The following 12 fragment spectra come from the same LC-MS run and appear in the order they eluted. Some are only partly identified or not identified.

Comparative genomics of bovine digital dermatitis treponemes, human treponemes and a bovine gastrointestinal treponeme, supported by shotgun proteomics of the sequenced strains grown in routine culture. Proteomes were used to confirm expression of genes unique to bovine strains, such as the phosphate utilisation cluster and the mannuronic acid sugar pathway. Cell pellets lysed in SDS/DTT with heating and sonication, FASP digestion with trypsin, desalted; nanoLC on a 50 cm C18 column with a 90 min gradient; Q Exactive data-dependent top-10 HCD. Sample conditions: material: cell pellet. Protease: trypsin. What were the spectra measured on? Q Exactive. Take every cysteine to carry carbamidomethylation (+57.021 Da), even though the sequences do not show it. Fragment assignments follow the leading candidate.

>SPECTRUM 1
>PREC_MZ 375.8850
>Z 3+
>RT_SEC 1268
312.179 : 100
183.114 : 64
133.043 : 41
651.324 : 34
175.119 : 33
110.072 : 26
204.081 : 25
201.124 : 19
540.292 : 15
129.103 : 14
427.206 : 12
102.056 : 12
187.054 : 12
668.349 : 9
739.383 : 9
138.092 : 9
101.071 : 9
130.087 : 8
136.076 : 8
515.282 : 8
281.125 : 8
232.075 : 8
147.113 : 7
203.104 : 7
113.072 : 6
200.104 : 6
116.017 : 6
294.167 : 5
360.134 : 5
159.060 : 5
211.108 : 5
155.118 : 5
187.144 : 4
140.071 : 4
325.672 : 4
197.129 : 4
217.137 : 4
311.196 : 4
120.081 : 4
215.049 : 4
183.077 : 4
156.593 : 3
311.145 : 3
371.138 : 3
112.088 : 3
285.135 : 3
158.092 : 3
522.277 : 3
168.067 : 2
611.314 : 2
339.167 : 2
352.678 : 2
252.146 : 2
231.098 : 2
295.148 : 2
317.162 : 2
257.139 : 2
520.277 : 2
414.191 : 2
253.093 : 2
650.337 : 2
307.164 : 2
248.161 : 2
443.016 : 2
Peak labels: 175.119 = y1 +R, 312.179 = y2 +H, 156.593 = y2(2+), 427.206 = y3 +D, 540.292 = y4 +I, 158.092 = y1-NH3, 294.167 = y2-H2O, 522.277 = y4-H2O, 102.056 = a1, 110.072 = imm. H, 112.088 = imm. R-NH3
Match: EKLKSIDHR
Posterior probability: 95%
Could also be: none in contention
Cleavages seen: 4 of 8 | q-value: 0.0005 | Source protein: PIN domain-containing protein (HMPREF9195_00004, A0AA87NT38)

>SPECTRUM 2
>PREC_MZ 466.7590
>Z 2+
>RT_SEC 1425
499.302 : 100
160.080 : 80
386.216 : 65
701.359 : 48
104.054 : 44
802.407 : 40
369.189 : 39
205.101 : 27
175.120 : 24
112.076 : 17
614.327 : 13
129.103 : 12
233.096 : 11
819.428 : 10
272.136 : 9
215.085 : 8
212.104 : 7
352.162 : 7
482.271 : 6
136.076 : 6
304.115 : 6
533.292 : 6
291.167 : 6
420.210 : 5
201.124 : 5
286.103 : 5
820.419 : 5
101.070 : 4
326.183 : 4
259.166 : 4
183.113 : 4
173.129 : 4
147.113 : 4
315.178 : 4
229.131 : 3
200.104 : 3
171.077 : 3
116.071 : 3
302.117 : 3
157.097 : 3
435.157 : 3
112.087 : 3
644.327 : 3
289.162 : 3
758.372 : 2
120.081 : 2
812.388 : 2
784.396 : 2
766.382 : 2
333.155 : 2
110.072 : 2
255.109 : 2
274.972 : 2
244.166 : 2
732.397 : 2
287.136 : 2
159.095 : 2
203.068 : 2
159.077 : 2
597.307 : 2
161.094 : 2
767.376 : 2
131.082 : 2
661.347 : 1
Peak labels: 147.113 = y1 +K, 291.167 = y3 +GS, 420.210 = y4 +E, 533.292 = y5 +L, 661.347 = y6 +Q, 732.397 = y7 +A, 819.428 = y8 +S, 201.124 = b2 +IS, 129.103 = y1-H2O, 644.327 = y6-NH3, 802.407 = y8-NH3, 183.113 = b2-H2O, 173.129 = a2, 244.166 = a3, 101.070 = imm. Q
Match: ISAQLEGSK
Posterior probability: 90%
Could also be: none in contention
Cleavages seen: 7 of 8 | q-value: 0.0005 | Source protein: Phosphoribosylamine--glycine ligase (purD, A0A0B7GZP3)
Probably mixed in: MTSDIPNR (2+, m/z 467.23): 175.120 = y1, 233.096 = b2, 289.162 = y2, 386.216 = y3, 435.157 = b4, 499.302 = y4, 614.327 = y5, 701.359 = y6

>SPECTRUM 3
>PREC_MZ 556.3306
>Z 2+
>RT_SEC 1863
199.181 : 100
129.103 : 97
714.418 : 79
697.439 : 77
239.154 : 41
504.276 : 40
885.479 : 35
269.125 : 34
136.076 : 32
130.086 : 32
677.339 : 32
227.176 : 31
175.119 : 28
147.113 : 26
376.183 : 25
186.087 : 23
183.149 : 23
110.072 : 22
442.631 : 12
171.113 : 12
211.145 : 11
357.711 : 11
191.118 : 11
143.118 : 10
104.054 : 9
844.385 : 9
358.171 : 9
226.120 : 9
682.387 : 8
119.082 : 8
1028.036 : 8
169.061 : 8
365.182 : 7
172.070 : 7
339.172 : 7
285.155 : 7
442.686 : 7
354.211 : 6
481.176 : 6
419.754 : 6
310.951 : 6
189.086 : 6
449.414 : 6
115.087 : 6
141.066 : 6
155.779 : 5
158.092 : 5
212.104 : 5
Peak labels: 147.113 = y1 +K, 376.183 = y3 +ND, 504.276 = y4 +K, 714.418 = y6 +PL, 357.711 = y6(2+), 885.479 = y8 +GN, 227.176 = b2 +LL, 129.103 = y1-H2O, 130.086 = y1-NH3, 358.171 = y3-H2O, 199.181 = a2, 269.125 = GNP internal, 285.155 = LGN internal
Match: LLGNPLKNDK
Posterior probability: 98%
Could also be: none in contention
Cleavages seen: 5 of 9 | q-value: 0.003 | Source protein: Diaminopropionate ammonia-lyase (ygeX, A0A0B7GRS5)

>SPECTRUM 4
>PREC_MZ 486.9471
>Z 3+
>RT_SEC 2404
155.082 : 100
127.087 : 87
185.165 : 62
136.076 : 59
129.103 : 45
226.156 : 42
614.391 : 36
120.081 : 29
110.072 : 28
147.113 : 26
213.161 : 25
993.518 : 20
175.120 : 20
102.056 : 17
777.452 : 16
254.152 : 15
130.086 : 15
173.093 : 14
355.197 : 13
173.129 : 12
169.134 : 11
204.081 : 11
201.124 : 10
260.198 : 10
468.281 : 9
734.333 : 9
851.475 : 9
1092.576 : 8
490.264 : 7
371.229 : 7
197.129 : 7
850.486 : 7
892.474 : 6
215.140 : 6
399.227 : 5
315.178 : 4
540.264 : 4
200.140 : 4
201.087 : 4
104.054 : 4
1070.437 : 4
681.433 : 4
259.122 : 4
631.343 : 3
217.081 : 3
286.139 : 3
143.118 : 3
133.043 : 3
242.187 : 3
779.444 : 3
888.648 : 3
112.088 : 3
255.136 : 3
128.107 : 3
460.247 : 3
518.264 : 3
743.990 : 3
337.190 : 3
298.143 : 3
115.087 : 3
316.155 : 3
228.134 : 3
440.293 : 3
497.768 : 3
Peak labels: 147.113 = y1 +K, 260.198 = y2 +I, 614.391 = y5 +PKE, 777.452 = y6 +Y, 892.474 = y7 +D, 993.518 = y8 +T, 1092.576 = y9 +V, 155.082 = b2 +GP, 254.152 = b3 +V, 129.103 = y1-H2O, 130.086 = y1-NH3, 242.187 = y2-H2O, 371.229 = y3-H2O, 127.087 = a2, 226.156 = a3, 169.134 = PV-CO internal, 173.129 = VT-CO internal, 185.165 = VI-CO internal, 197.129 = PV internal, 201.124 = VT internal, 213.161 = VI internal, 217.081 = TD internal, 337.190 = PKE-H2O internal, 355.197 = PKE internal, 468.281 = PKEI internal, 518.264 = YPKE internal, 102.056 = imm. E, 136.076 = imm. Y
Match: GPVIVTDYPKEIK
Posterior probability: 99%
Could also be: none in contention
Cleavages seen: 9 of 12 | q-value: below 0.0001

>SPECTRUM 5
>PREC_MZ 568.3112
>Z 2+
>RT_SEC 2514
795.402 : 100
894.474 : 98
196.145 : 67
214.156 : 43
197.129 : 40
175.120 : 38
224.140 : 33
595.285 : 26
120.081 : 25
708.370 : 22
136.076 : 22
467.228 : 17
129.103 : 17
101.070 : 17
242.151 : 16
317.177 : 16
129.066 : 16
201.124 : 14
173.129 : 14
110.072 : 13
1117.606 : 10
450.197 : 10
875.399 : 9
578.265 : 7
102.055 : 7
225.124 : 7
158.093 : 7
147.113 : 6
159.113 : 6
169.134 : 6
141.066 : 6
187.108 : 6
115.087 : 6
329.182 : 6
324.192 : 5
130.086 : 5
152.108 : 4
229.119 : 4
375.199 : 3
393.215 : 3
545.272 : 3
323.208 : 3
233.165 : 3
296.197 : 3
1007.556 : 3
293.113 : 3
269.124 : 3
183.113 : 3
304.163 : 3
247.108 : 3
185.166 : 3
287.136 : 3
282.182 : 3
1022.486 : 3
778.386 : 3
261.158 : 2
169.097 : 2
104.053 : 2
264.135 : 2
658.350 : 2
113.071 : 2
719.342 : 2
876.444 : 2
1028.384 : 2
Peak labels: 175.120 = y1 +R, 304.163 = y2 +E, 467.228 = y3 +Y, 595.285 = y4 +Q, 708.370 = y5 +L, 795.402 = y6 +S, 894.474 = y7 +V, 1007.556 = y8 +L, 242.151 = b2 +QL, 158.093 = y1-NH3, 287.136 = y2-NH3, 450.197 = y3-NH3, 578.265 = y4-NH3, 224.140 = b2-H2O, 225.124 = b2-NH3, 323.208 = b3-H2O, 324.192 = b3-NH3, 101.070 = a1, 214.156 = a2, 159.113 = VS-CO internal, 169.097 = VS-H2O internal, 173.129 = SL-CO internal, 183.113 = SL-H2O internal, 187.108 = VS internal, 201.124 = SL internal, 293.113 = YE internal, 329.182 = SLQ internal, 102.055 = imm. E, 136.076 = imm. Y
Match: QLVSLQYER
Posterior probability: 99%
Could also be: none in contention
Cleavages seen: 8 of 8 | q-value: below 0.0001 | Source protein: UvrABC system protein B (uvrB, A0A0B7GWA5)

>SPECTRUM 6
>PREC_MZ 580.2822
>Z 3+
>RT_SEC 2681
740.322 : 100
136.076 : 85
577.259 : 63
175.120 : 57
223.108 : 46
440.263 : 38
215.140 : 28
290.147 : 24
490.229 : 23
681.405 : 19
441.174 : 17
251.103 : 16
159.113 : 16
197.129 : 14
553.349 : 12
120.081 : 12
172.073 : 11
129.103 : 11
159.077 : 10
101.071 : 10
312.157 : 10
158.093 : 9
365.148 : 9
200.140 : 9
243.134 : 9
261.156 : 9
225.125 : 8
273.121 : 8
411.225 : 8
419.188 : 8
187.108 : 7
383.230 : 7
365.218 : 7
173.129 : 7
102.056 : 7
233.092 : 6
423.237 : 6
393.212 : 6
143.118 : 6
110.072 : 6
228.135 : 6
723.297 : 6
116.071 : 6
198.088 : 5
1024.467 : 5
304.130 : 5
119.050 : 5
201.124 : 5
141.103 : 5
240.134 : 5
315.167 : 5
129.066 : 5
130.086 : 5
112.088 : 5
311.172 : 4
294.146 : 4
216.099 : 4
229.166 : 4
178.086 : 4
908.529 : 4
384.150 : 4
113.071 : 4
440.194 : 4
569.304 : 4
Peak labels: 175.120 = y1 +R, 290.147 = y2 +D, 419.188 = y3 +E, 490.229 = y4 +A, 577.259 = y5 +S, 740.322 = y6 +Y, 1024.467 = y9 +NGI, 243.134 = b2 +EL, 158.093 = y1-NH3, 273.121 = y2-NH3, 723.297 = y6-NH3, 225.125 = b2-H2O, 312.157 = b3-H2O, 411.225 = b4-H2O, 102.056 = a1, 215.140 = a2, 159.077 = SA internal, 159.113 = SV-CO internal, 172.073 = NG internal, 173.129 = LS-CO internal, 187.108 = SV internal, 198.088 = QS-H2O internal, 200.140 = VQ-CO internal, 201.124 = LS internal, 216.099 = QS internal, 228.135 = VQ internal, 315.167 = SVQ internal, 101.071 = imm. Q, 112.088 = imm. R-NH3, 136.076 = imm. Y
Match: ELSVQSANGIYSAEDR
Posterior probability: 99%
Could also be: none in contention
Cleavages seen: 8 of 15 | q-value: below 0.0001
Probably mixed in: SYNIQLPPAR (2+, m/z 579.82): 251.103 = b2, 365.148 = b3, 440.263 = y4, 553.349 = y5, 681.405 = y6, 908.529 = y8

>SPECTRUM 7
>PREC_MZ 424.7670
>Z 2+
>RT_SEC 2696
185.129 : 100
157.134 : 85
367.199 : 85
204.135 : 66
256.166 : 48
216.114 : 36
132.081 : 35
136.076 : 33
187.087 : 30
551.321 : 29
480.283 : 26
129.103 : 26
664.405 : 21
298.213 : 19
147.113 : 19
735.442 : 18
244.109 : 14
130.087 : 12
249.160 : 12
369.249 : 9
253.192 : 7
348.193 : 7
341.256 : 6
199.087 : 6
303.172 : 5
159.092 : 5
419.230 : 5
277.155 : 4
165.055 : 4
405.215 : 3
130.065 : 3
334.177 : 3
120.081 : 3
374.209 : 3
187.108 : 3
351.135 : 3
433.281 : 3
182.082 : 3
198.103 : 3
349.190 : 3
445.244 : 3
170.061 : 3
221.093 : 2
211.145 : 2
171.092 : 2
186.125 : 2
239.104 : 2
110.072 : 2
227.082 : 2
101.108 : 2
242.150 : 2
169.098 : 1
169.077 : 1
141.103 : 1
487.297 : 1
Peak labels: 147.113 = y1 +K, 204.135 = y2 +G, 367.199 = y3 +Y, 480.283 = y4 +L, 551.321 = y5 +A, 664.405 = y6 +L, 735.442 = y7 +A, 185.129 = b2 +IA, 298.213 = b3 +L, 369.249 = b4 +A, 129.103 = y1-H2O, 130.087 = y1-NH3, 186.125 = y2-H2O, 187.108 = y2-NH3, 349.190 = y3-H2O, 157.134 = a2, 341.256 = a4, 221.093 = YG internal, 249.160 = LY-CO internal, 256.166 = ALA internal, 277.155 = LY internal, 334.177 = LYG internal, 348.193 = ALY internal, 405.215 = ALYG internal, 101.108 = imm. K, 136.076 = imm. Y
Match: IALALYGK
Posterior probability: 99%
Could also be: none in contention
Cleavages seen: 7 of 7 | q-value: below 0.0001 | Source protein: Nucleotide sugar dehydrogenase (wbpA, A0A0B7GPC0)

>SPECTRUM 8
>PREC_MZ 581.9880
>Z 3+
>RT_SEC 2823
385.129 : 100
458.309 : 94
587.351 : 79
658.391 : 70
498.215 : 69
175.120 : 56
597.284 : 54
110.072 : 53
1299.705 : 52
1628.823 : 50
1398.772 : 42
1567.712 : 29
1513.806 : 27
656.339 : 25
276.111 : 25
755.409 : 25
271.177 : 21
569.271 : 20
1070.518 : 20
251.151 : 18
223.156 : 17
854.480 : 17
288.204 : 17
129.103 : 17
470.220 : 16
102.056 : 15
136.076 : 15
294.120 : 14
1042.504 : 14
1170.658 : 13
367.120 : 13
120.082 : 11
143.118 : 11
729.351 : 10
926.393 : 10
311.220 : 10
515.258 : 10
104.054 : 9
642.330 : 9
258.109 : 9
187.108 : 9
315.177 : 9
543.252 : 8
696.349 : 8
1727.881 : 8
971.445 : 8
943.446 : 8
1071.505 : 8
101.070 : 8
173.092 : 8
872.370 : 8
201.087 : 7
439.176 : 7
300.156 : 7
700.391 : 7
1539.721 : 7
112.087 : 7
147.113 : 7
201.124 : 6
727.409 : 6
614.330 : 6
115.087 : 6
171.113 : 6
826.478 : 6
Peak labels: 147.113 = y1 +K, 658.391 = y7, 656.339 = b6, 755.409 = b7 +V, 854.480 = b8 +V, 129.103 = a2, 727.409 = a7, 826.478 = a8, 104.054 = imm. M, 112.087 = imm. R-NH3
Match: VGIRDDVVMTGGVALNK
Posterior probability: 90%
Could also be: none in contention
Cleavages seen: 5 of 16 | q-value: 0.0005
Probably mixed in: SCHIVVDDVEREQVAEGIIR (4+, m/z 581.80): 175.120 = y1, 288.204 = y2, 385.129 = b3, 458.309 = y4, 498.215 = b4, 587.351 = y5, 597.284 = b5, 696.349 = b6, 1170.658 = y10, 1299.705 = y11, 1398.772 = y12, 1513.806 = y13, 1628.823 = y14

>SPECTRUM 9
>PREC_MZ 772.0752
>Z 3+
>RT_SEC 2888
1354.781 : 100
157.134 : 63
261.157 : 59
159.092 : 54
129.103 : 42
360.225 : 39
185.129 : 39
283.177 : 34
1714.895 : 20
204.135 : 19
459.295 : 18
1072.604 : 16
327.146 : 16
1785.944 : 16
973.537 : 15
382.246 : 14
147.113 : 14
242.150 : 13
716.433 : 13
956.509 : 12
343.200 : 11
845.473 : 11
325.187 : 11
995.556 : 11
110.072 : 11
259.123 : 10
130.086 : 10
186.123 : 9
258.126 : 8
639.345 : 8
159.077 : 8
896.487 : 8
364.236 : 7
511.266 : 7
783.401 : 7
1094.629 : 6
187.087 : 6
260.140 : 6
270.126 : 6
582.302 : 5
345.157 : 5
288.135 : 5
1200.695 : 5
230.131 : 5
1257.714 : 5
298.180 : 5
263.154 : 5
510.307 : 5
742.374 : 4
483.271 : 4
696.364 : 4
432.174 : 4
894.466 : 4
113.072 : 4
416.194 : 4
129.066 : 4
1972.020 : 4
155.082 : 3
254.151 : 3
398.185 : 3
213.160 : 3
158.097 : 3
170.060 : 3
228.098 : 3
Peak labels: 147.113 = y1 +K, 204.135 = y2 +G, 261.157 = y3 +G, 360.225 = y4 +V, 459.295 = y5 +V, 716.433 = y8 +GSI, 845.473 = y9 +E, 973.537 = y10 +Q, 1072.604 = y11 +V, 1200.695 = y12 +K, 1257.714 = y13 +G, 1354.781 = y14 +P, 1714.895 = y18, 1785.944 = y19 +A, 1972.020 = y20 +W, 185.129 = b2 +AL, 242.150 = b3 +G, 343.200 = b4 +T, 129.103 = y1-H2O, 130.086 = y1-NH3, 186.123 = y2-H2O, 956.509 = y10-NH3, 325.187 = b4-H2O, 511.266 = b5-H2O, 582.302 = b6-H2O, 157.134 = a2, 129.066 = AG internal, 155.082 = PG internal, 159.077 = GT internal, 213.160 = IV internal, 230.131 = WA-CO internal, 258.126 = WA internal, 260.140 = TW-CO internal, 270.126 = TW-H2O internal, 283.177 = PGK internal, 288.135 = TW internal, 327.146 = GTW-H2O internal, 345.157 = GTW internal, 382.246 = PGKV internal, 416.194 = GTWA internal, 510.307 = PGKVQ internal, 639.345 = PGKVQE internal, 159.092 = imm. W
Match: ALGTWAGSTDPGKVQEGSIVVGGK
Posterior probability: 99%
Could also be: none in contention
Cleavages seen: 17 of 23 | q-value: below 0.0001

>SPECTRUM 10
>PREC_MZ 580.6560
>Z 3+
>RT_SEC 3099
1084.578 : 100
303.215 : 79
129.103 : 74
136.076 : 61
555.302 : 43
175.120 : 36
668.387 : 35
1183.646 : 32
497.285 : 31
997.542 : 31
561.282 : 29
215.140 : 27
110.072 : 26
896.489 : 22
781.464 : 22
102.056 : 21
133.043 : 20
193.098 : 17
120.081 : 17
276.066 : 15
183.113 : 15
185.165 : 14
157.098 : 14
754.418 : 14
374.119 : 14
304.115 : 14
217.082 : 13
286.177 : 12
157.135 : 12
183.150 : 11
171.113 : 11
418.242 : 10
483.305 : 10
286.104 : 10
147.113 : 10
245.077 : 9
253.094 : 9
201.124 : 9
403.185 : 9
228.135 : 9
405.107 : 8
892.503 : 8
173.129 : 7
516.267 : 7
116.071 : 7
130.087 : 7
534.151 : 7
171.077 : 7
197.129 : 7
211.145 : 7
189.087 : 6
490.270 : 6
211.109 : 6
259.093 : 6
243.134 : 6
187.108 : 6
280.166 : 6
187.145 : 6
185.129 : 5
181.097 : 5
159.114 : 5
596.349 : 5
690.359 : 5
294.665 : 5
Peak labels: 175.120 = y1 +R, 561.282 = y5, 228.135 = b2 +IN, 497.285 = y5-CH4SO, 596.349 = y6-CH4SO, 754.418 = y8-CH4SO, 211.109 = b2-NH3
Match: INPLIGSAGVSAVPM[Oxidation]AAR
Posterior probability: 60%
Could also be: none in contention
Probably mixed in: GVLGYCDEEIVSTDIIHDKR (4+, m/z 580.54): 157.098 = b2, 303.215 = y2, 418.242 = y3, 490.270 = b5, 555.302 = y4, 668.387 = y5, 781.464 = y6, 896.489 = y7, 997.542 = y8, 1084.578 = y9, 1183.646 = y10

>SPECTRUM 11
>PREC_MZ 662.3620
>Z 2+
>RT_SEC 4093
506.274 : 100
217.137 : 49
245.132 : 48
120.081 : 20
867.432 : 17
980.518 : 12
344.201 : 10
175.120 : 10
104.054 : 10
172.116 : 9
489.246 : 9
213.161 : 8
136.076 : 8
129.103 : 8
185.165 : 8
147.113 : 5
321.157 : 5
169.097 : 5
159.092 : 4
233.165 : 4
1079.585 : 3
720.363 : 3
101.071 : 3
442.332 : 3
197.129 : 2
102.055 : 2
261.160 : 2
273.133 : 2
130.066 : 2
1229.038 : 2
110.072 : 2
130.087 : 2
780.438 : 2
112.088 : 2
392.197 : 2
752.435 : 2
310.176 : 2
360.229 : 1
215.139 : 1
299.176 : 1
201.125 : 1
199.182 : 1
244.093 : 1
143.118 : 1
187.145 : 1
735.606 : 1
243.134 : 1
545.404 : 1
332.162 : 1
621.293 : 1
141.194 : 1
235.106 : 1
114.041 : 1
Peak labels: 175.120 = y1 +R, 506.274 = y4 +PAY, 621.293 = y5 +D, 720.363 = y6 +V, 867.432 = y7 +F, 980.518 = y8 +L, 1079.585 = y9 +V, 245.132 = b2 +ML, 344.201 = b3 +V, 321.157 = y2-NH3, 392.197 = y3-NH3, 489.246 = y4-NH3, 217.137 = a2, 169.097 = PA internal, 185.165 = LV-CO internal, 213.161 = LV internal, 233.165 = LF-CO internal, 235.106 = AY internal, 261.160 = LF internal, 332.162 = PAY internal, 360.229 = VLF internal, 104.054 = imm. M, 112.088 = imm. R-NH3, 120.081 = imm. F, 136.076 = imm. Y
Match: MLVLFVDPAYR
Posterior probability: 99%
Could also be: none in contention
Cleavages seen: 7 of 10 | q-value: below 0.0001 | Source protein: N-acetyltransferase domain-containing protein (FUT82_12740, A0A0B7GXI5)

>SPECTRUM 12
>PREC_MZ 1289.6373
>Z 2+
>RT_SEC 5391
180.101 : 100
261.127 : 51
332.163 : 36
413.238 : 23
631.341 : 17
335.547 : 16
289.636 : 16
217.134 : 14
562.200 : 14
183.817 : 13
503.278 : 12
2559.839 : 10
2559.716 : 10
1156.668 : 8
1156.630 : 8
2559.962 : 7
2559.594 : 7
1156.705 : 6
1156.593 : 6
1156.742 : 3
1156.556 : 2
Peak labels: 503.278 = y4, 631.341 = y5 +Q, 1156.668 = y10, 261.127 = b2 +IM[Oxidation], 332.163 = b3 +A, 413.238 = DAIL internal
Match: IM[Oxidation]AADSNDSTTDAILADIIQNLEK
Posterior probability: 60%
Could also be: none in contention